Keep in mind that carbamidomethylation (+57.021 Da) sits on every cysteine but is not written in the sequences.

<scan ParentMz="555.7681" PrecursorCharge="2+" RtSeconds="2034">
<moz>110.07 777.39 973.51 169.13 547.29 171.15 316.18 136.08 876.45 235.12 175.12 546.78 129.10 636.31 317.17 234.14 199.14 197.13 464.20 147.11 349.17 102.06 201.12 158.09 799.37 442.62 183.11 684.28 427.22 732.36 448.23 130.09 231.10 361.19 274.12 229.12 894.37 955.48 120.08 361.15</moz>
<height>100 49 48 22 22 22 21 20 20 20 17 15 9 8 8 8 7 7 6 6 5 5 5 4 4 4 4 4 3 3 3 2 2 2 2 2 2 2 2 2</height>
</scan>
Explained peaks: 147.11: y1; 234.14: y2; 349.17: y3; 464.20: y4; 684.28: y6; 199.14: b2; 129.10: y1-H2O; 130.09: y1-NH3; 171.15: a2; 102.06: Imm-E; 136.08: Imm-Y
Assignment: VVEVGYDDSK - very high, 99%
Molecular formula: C48H75N11O19; Error: -2.2 ppm; Bond coverage: 6 of 9; Measured neutral mass: 1109.522 Da; Order not fixed by the main ion series: E3-V4, G5-Y6
Probably mixed in: HPVTEVSWR [z=2] - 175.12: y1; 235.12: b2; 361.19: y2; 448.23: y3; 777.39: y6; 876.45: y7; 973.51: y8

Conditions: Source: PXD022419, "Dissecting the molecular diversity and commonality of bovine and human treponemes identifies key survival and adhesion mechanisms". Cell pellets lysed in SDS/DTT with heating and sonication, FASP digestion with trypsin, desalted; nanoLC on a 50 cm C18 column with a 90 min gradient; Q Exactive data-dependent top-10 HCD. Sample conditions: material: cell pellet. The protease here was trypsin. Source instrument: Q Exactive.